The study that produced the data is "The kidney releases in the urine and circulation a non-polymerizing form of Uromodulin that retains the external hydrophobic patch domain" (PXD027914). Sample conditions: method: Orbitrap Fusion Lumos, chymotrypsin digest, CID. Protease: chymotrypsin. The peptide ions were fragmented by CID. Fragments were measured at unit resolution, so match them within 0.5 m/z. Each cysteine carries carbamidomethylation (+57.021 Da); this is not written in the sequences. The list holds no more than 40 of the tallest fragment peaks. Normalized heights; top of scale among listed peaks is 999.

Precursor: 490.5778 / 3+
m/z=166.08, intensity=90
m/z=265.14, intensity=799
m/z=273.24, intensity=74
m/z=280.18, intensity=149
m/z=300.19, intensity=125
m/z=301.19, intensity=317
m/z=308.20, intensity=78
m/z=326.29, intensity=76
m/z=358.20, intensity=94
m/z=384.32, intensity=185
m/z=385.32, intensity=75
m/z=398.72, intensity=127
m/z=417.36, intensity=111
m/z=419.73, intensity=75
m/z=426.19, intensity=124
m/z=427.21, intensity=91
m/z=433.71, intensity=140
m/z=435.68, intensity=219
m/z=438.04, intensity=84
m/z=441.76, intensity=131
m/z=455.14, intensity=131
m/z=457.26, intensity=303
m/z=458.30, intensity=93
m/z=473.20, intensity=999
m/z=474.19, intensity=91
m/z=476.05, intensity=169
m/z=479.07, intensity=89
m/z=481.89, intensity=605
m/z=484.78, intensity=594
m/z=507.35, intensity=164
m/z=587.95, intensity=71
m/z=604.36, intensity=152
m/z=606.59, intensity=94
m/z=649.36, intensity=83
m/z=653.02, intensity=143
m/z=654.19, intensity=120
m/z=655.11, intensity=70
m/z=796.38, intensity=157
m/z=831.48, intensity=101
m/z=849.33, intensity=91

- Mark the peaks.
  166.08 y1 | 358.20 a4 | 384.32 b7++ | 433.71 b8++ | 435.68 b12+++ | 438.04 y11+++ | 457.26 y4 | 458.30 y4 isotope | 484.78 precursor-H2O+++ | 507.35 b9++ | 604.36 y5 | 653.02 b12++

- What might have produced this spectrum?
  TGKVHEDVFPGHF
P(correct): 0.99
Alternative assignments: none

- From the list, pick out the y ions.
  y1, y4, y5 and y11.